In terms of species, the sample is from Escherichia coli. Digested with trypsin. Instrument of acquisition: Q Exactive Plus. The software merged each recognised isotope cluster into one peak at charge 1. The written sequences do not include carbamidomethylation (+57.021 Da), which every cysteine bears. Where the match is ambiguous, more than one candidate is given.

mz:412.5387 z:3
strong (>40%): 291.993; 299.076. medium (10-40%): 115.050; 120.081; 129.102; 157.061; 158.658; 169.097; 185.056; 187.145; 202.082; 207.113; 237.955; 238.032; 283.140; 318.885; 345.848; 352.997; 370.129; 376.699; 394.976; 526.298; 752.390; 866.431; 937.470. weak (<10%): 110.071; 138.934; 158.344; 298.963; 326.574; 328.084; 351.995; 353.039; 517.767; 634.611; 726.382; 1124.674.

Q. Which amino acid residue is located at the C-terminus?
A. K, that is, lysine.

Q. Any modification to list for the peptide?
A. No modification to report.

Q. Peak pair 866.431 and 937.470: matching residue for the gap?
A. The gap equals 71.039 and corresponds to alanine (A), which has a residue mass of 71.037.

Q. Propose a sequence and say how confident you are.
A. SNPANPEIHEK
How sure: almost certain

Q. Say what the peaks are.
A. 129.102 y(1)-18; 752.390 y(6); 202.082 b(2); 207.113 y(3)^2; 185.056 b(2)-17; 937.470 y(8); 376.699 y(6)^2; 526.298 y(4); 283.140 internal NPA; 866.431 y(7); 517.767 y(9)^2; 110.071 immonium H

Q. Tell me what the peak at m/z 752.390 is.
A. The identity of the m/z 752.390 peak is y(6): the last 6 residues (PEIHEK), charge 1+.

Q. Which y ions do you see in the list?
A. y3, y4, y6, y7, y8 and y9.

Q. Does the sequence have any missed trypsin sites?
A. No, none.

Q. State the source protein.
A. Cysteine synthase A (cysK, P0ABK6), residues 145 to 155.